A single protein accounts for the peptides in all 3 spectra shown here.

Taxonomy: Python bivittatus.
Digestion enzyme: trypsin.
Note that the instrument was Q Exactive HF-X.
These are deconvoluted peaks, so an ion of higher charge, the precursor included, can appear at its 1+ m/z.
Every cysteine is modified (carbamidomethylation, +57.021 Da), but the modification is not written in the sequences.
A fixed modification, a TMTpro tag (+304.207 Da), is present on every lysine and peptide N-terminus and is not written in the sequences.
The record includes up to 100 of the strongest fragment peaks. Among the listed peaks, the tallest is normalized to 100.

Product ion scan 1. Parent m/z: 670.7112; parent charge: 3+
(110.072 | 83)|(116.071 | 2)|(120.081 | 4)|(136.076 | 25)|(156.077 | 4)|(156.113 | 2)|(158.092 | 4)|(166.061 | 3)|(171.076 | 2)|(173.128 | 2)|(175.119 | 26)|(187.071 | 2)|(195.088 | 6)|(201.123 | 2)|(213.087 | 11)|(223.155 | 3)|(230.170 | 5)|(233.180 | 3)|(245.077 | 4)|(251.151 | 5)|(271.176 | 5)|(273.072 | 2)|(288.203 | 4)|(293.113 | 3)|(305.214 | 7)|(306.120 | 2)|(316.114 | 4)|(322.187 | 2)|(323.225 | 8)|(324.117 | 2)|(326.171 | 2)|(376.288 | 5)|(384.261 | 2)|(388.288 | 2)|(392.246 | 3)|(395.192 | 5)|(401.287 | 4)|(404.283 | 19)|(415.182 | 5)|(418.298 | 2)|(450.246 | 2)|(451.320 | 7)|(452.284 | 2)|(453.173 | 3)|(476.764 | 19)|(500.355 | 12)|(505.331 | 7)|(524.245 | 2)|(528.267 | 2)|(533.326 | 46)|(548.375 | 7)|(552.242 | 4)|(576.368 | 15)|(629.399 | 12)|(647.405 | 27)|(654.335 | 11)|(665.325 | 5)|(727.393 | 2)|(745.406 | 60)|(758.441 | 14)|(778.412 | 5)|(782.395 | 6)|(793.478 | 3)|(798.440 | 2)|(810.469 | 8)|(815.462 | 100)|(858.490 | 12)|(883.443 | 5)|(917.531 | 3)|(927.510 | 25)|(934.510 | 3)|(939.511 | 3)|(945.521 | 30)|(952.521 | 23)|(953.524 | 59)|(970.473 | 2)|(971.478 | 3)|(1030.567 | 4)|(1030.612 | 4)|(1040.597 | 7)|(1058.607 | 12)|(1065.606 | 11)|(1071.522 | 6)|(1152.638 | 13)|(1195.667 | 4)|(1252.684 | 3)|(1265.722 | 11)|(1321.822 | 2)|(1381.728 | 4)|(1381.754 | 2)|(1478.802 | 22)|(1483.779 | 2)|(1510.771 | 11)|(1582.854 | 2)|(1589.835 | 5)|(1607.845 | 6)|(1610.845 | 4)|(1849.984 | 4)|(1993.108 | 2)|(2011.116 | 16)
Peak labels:
| m/z | ion |
|---|---|
| 175.119 | y1 |
| 288.203 | y2 |
| 401.287 | y3 |
| 500.355 | y4 |
| 629.399 | y5 |
| 758.441 | y6 |
| 815.462 | y7 |
| 952.521 | y8 |
| 476.764 | y8²⁺ |
| 1065.606 | y9 |
| 1152.638 | y10 |
| 1265.722 | y11 |
| 404.283 | b1 |
| 533.326 | b2 |
| 745.406 | b4 |
| 858.490 | b5 |
| 945.521 | b6 |
| 1058.607 | b7 |
| 1195.667 | b8 |
| 1252.684 | b9 |
| 1381.728 | b10 |
| 1510.771 | b11 |
| 158.092 | y1-NH3 |
| 271.176 | y2-NH3 |
| 384.261 | y3-NH3 |
| 798.440 | y7-NH3 |
| 934.510 | y8-H2O |
| 727.393 | b4-H2O |
| 927.510 | b6-H2O |
| 1040.597 | b7-H2O |
| 376.288 | a1 |
| 505.331 | a2 |
| 917.531 | a6 |
| 1030.612 | a7 |
| 173.128 | LS-CO internal |
| 187.071 | GQ(deam) internal |
| 195.088 | HG internal |
| 201.123 | LS internal |
| 213.087 | PD internal |
| 223.155 | LH-CO internal |
| 251.151 | LH internal |
| 316.114 | GQ(deam)E internal |
| 326.171 | PDL internal |
| 415.182 | GQ(deam)EV internal |
| 453.173 | HGQ(deam)E internal |
| 110.072 | Imm-H |
| 305.214 | tag ion |
Candidates:
1. VEPDLSLHGQ(deam)EVIIR (prob. 99%)

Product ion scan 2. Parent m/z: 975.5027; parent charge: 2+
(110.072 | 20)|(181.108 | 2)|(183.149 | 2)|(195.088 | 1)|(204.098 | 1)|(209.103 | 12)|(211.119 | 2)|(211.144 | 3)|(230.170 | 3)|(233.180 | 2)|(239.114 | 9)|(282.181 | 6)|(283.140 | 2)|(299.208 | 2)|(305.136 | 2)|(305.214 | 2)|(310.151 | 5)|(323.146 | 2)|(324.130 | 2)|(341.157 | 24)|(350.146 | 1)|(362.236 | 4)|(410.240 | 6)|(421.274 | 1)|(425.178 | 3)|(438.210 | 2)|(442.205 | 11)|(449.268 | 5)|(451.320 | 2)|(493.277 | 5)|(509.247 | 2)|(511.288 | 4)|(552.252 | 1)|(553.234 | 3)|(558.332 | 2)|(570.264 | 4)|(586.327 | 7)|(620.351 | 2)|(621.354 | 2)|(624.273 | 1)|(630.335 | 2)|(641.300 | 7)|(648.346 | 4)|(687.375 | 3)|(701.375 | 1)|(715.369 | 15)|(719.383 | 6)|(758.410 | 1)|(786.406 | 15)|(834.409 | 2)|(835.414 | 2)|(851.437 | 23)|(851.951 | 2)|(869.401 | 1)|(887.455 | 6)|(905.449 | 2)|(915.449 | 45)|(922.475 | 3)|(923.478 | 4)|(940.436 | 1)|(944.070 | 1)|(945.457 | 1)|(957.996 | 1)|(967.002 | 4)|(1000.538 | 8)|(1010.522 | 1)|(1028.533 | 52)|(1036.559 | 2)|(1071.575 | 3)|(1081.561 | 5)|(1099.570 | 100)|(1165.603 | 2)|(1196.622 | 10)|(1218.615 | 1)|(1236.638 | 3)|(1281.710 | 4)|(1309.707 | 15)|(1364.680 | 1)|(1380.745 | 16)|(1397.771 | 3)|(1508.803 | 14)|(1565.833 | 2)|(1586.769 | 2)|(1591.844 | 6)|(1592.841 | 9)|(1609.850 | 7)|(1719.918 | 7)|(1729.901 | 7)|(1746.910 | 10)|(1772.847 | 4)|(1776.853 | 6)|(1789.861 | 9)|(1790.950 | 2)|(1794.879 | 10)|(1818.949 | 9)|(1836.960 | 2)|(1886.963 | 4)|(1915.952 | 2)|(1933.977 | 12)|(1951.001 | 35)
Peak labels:
| m/z | ion |
|---|---|
| 204.098 | y2 |
| 341.157 | y3 |
| 442.205 | y4 |
| 570.264 | y5 |
| 641.300 | y6 |
| 851.437 | y8 |
| 922.475 | y9 |
| 1364.680 | y13 |
| 362.236 | b1 |
| 449.268 | b2 |
| 586.327 | b3 |
| 715.369 | b4 |
| 786.406 | b5 |
| 915.449 | b6 |
| 1028.533 | b7 |
| 1099.570 | b8 |
| 1196.622 | b9 |
| 1309.707 | b10 |
| 1380.745 | b11 |
| 1508.803 | b12 |
| 1609.850 | b13 |
| 1746.910 | b14 |
| 323.146 | y3-H2O |
| 324.130 | y3-NH3 |
| 425.178 | y4-NH3 |
| 552.252 | y5-H2O |
| 553.234 | y5-NH3 |
| 624.273 | y6-NH3 |
| 834.409 | y8-NH3 |
| 905.449 | y9-NH3 |
| 1218.615 | y12-NH3 |
| 1010.522 | b7-H2O |
| 1081.561 | b8-H2O |
| 1591.844 | b13-H2O |
| 421.274 | a2 |
| 558.332 | a3 |
| 687.375 | a4 |
| 758.410 | a5 |
| 887.455 | a6 |
| 1000.538 | a7 |
| 1071.575 | a8 |
| 1281.710 | a10 |
| 181.108 | HA-CO internal |
| 183.149 | PL-CO internal |
| 209.103 | HA internal |
| 211.119 | TH-CO internal |
| 211.144 | PL internal |
| 239.114 | TH internal |
| 282.181 | LAP internal |
| 310.151 | THA internal |
| 410.240 | PLAQ internal |
| 438.210 | AQTH internal |
| 511.288 | PLAQT internal |
| 648.346 | PLAQTH internal |
| 110.072 | Imm-H |
| 305.214 | tag ion |
| 835.414 | y8-NH3 M+1 |
| 1592.841 | b13-H2O M+1 |
Candidates:
1. GSHEAELAPLAQTHAN (prob. 99%)

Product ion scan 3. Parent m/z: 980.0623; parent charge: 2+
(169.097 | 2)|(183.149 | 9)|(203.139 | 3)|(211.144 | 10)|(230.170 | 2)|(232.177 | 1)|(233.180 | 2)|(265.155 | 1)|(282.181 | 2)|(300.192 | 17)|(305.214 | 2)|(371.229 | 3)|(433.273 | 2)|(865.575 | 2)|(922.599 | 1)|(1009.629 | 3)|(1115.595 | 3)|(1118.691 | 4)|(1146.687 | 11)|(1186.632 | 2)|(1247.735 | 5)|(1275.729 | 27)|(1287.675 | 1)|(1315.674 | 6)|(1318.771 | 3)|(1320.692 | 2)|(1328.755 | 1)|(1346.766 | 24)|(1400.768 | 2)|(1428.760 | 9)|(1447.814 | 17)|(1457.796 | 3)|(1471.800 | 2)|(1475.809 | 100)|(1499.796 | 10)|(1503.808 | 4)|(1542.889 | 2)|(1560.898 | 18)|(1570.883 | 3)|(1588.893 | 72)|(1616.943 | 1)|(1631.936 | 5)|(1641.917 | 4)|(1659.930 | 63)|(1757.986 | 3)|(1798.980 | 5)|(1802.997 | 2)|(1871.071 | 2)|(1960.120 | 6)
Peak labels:
| m/z | ion |
|---|---|
| 203.139 | y2 |
| 300.192 | y3 |
| 371.229 | y4 |
| 433.273 | b1 |
| 865.575 | b2 |
| 922.599 | b3 |
| 1009.629 | b4 |
| 1146.687 | b5 |
| 1275.729 | b6 |
| 1346.766 | b7 |
| 1475.809 | b8 |
| 1588.893 | b9 |
| 1659.930 | b10 |
| 282.181 | y3-H2O |
| 1328.755 | b7-H2O |
| 1457.796 | b8-H2O |
| 1570.883 | b9-H2O |
| 1641.917 | b10-H2O |
| 1118.691 | a5 |
| 1247.735 | a6 |
| 1318.771 | a7 |
| 1447.814 | a8 |
| 1560.898 | a9 |
| 1631.936 | a10 |
| 169.097 | AP internal |
| 183.149 | PL-CO internal |
| 211.144 | PL internal |
| 305.214 | tag ion |
Candidates:
1. QKGSHEAELAPLA (prob. 99%)

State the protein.
Myoglobin (MB, A0A9F2N9H4).

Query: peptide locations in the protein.
VEPDLSLHGQEVIIR (18-32), QKGSHEAELAPLA (79-91), GSHEAELAPLAQTHAN (81-96).

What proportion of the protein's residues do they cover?
The peptides include 33 of the 154 residues of the protein (21%).